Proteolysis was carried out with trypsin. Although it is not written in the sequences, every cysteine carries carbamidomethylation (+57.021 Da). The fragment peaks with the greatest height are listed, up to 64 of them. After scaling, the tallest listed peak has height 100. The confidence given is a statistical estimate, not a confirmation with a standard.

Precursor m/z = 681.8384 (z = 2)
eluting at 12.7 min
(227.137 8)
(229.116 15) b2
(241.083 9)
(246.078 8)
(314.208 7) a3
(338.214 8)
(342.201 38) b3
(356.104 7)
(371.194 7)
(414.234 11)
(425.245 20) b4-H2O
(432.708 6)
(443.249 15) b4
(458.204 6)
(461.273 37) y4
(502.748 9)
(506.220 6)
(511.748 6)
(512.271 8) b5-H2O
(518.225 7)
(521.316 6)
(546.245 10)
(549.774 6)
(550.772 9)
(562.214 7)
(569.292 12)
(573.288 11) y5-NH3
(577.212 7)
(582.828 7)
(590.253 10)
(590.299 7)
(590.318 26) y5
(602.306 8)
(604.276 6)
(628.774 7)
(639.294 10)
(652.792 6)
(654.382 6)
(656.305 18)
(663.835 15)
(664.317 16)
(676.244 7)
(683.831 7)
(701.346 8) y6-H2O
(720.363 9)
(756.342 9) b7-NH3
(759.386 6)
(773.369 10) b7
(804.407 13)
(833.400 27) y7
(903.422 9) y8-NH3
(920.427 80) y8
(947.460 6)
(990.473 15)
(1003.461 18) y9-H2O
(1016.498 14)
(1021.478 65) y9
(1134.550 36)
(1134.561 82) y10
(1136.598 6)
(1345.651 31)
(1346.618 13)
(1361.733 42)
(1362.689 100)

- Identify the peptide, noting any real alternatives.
  DIITSNEELNSK
P(correct): 99%

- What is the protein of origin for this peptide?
  Killer toxin-resistance protein 5 (KRE5, P22023), residues 318 to 329.